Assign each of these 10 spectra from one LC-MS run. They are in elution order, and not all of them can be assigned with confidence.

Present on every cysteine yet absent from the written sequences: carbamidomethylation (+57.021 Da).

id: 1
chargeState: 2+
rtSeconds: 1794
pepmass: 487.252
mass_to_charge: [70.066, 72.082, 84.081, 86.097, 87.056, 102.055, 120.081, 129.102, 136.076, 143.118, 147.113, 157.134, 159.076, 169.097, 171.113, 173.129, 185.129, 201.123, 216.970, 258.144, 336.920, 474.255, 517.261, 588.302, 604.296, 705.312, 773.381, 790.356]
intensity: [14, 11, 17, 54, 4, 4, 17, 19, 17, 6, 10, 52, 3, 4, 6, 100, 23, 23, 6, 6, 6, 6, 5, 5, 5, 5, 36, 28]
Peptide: SLGQNPTEK
Conf.: 90%
Other candidates: none
Protein match: Calmodulin (THAPS_23399, B5YMJ5)
Marked peaks: 70.066 is imm P, 84.081 is imm K-NH3, 86.097 is imm L/I, 87.056 is imm N, 102.055 is imm E, 129.102 is y1-H2O, 143.118 is LG-CO internal, 147.113 is y1, 171.113 is LG internal, 173.129 is a2, 201.123 is b2, 258.144 is b3, 474.255 is y4, 588.302 is y5, 773.381 is y7

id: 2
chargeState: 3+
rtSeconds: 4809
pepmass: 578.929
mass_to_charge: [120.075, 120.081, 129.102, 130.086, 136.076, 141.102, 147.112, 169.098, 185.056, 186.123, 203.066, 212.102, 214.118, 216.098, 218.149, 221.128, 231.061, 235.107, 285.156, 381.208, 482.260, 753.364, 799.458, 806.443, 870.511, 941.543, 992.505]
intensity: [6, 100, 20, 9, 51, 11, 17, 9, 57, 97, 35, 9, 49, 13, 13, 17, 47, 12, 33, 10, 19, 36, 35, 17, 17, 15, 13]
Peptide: DDFNGGHADPNLTYAK
Conf.: 90%
Other candidates: none
Marked peaks: 120.081 is imm F, 129.102 is y1-H2O, 130.086 is y1-NH3, 136.076 is imm Y, 147.112 is y1, 203.066 is a2, 212.102 is PN internal, 218.149 is y2, 231.061 is b2, 235.107 is YA internal, 381.208 is y3, 482.260 is y4, 806.443 is y7, 992.505 is y9

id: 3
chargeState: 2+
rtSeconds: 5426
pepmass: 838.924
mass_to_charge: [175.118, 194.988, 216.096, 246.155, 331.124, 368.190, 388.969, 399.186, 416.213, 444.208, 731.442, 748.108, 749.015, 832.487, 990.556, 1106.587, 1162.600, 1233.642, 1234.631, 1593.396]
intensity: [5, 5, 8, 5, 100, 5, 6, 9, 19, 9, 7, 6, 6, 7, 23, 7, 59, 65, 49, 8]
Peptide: TNDIAGDGTTTATVLAR
Conf.: 99%
Other candidates: none
Marked peaks: 175.118 is y1, 216.096 is b2, 246.155 is y2, 331.124 is b3, 416.213 is a4, 444.208 is b4, 731.442 is y7, 832.487 is y8, 990.556 is y10, 1162.600 is y12, 1233.642 is y13

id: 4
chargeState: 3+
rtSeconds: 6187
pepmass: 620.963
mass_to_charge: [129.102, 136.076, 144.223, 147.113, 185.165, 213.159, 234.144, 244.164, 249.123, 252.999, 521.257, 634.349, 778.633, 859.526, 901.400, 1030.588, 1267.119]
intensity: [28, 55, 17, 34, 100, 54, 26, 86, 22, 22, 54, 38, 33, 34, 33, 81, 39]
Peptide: M(+15.99)DDKQPGIYYITGESK
Conf.: 90%
Other candidates: none
Marked peaks: 129.102 is y1-H2O, 136.076 is imm Y, 147.113 is y1, 234.144 is y2, 521.257 is y5, 634.349 is y6, 901.400 is b8

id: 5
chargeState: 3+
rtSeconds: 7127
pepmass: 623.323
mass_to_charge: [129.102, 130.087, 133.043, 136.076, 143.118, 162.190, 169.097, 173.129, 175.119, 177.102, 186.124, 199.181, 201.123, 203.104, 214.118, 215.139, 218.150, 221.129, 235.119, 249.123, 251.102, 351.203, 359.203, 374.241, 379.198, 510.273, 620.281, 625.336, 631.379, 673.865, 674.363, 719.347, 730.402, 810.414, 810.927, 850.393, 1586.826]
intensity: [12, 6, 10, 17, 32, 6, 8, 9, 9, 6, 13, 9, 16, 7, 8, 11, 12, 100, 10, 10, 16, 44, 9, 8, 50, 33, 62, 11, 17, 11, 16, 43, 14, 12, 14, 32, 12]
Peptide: TFCIPHGGGGPGVGSIGVAK
Conf.: 90%
Other candidates: none
Protein match: Glycine cleavage system P protein (GDCP, B8BX31)
Marked peaks: 129.102 is y1-H2O, 130.087 is y1-NH3, 133.043 is imm C(cam), 201.123 is y2-NH3, 214.118 is GVG internal, 218.150 is y2, 221.129 is a2, 249.123 is b2, 374.241 is y4, 625.336 is y15 2+, 631.379 is y7, 673.865 is y16 2+, 674.363 is y16 2+ M+1, 730.402 is y17 2+, 810.414 is y18 2+

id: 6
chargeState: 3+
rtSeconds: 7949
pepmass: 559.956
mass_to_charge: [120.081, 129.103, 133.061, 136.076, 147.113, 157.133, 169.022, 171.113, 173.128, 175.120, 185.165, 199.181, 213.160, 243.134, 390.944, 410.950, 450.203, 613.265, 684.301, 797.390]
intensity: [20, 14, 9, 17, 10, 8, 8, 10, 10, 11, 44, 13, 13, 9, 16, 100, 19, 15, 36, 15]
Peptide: IINEPTAAAIAYGMDK
Conf.: 45%
Other candidates: IINEPTAAALAYGMDK 45%
The sequence fits with Ile and with Leu.
Marked peaks (best match): 129.103 is y1-H2O, 136.076 is imm Y, 147.113 is y1, 199.181 is a2, 450.203 is y4, 613.265 is y5, 684.301 is y6, 797.390 is y7

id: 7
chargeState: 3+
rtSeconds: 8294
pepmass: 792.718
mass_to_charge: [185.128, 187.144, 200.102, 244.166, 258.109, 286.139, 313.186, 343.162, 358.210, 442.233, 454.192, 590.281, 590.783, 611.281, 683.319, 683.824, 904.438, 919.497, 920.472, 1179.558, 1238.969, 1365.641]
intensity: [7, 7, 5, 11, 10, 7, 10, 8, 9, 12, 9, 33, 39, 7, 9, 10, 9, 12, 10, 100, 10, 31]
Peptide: IAQEQGVDAVWPGWGHASENPK
Conf.: 90%
Other candidates: none
Protein match: Acetyl-coa carboxylase (ACC, B5YMF5)
Marked peaks: 185.128 is b2, 200.102 is AQ internal, 244.166 is y2, 258.109 is QE internal, 286.139 is VDA internal, 313.186 is b3, 343.162 is GVDA internal, 358.210 is y3, 442.233 is b4, 590.281 is y11 2+, 590.783 is y11 2+ M+1, 683.319 is y12 2+, 683.824 is y12 2+ M+1, 1179.558 is y11, 1365.641 is y12

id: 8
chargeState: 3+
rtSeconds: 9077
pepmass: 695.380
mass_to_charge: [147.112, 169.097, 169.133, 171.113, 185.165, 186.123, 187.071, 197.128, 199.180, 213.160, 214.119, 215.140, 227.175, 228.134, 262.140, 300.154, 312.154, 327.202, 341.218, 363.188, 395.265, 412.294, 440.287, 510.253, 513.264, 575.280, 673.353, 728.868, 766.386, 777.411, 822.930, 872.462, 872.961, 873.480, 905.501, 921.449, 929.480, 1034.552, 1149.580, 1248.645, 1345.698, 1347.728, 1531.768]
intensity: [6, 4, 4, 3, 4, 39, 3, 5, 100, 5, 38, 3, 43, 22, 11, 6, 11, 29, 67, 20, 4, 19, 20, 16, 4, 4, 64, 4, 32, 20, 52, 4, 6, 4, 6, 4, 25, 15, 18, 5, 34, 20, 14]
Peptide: IINVIGEPVDEKGPIFTDK
Conf.: 99%
Other candidates: none
Protein match: ATP synthase subunit beta (THAPS_41256, B5YP88)
Marked peaks: 147.112 is y1, 169.133 is PV-CO internal, 171.113 is IG internal, 185.165 is VI-CO internal, 186.123 is KG internal, 187.071 is GE internal, 197.128 is PV internal, 199.180 is a2, 213.160 is VI internal, 214.119 is NV internal, 227.175 is b2, 228.134 is IN internal, 262.140 is y2, 300.154 is IGE internal, 312.154 is PVD internal, 327.202 is INV internal, 341.218 is b3, 363.188 is y3, 412.294 is a4, 440.287 is b4, 510.253 is y4, 673.353 is y12 2+, 728.868 is y13-H2O 2+, 766.386 is y14 2+, 777.411 is y7, 822.930 is y15 2+, 872.462 is y16 2+, 872.961 is y16 2+ M+1, 905.501 is y8, 929.480 is y17 2+, 1034.552 is y9, 1149.580 is y10, 1248.645 is y11, 1345.698 is y12, 1347.728 is b13-NH3, 1531.768 is y14

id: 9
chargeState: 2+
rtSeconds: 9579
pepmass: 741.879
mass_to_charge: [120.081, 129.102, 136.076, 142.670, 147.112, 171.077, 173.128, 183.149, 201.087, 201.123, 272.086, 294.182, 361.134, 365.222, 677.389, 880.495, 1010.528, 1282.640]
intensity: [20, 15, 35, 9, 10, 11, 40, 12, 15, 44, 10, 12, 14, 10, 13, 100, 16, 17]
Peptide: LSSDAEPFSALAFK
Conf.: 90%
Other candidates: none
Protein match: Elongation factor G, mitochondrial (THAPSDRAFT_25629, B8CET1)
Marked peaks: 120.081 is imm F, 129.102 is y1-H2O, 147.112 is y1, 173.128 is a2, 201.087 is AE internal, 201.123 is b2, 294.182 is y2, 361.134 is SSDA internal, 365.222 is y3, 880.495 is y8, 1282.640 is y12

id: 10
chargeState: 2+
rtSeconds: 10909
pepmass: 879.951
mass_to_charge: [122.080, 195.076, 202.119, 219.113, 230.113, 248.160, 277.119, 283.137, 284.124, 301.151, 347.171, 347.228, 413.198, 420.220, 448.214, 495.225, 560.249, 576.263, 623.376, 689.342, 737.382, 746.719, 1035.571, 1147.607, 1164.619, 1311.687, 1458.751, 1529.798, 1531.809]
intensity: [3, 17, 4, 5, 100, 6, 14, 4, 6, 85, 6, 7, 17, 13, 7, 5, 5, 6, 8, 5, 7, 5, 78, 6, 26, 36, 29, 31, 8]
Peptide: TQAFFEPSLDYIVTK
Conf.: 99%
Other candidates: none
Protein match: Carbamoyl phosphate synthase arginine-specific large chain (THAPSDRAFT_40323, B8BZG0)
Marked peaks: 202.119 is a2, 219.113 is AF internal, 230.113 is b2, 248.160 is y2, 277.119 is FE internal, 283.137 is b3-H2O, 284.124 is b3-NH3, 301.151 is b3, 347.171 is QAF internal, 347.228 is y3, 448.214 is b4, 495.225 is AFFE internal, 576.263 is PSLDY internal, 623.376 is y5, 1035.571 is y9, 1164.619 is y10, 1311.687 is y11, 1458.751 is y12, 1529.798 is y13

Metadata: Conditions of this sample: organism: Thalassiosira pseudonana; strain: CCMP1335; material: whole cells; treatment: zinc added (no cobalt); time: log phase; medium: EDTA-buffered trace metal seawater medium. Enzymatic digestion was performed using trypsin. Analysis was carried out on Q Exactive.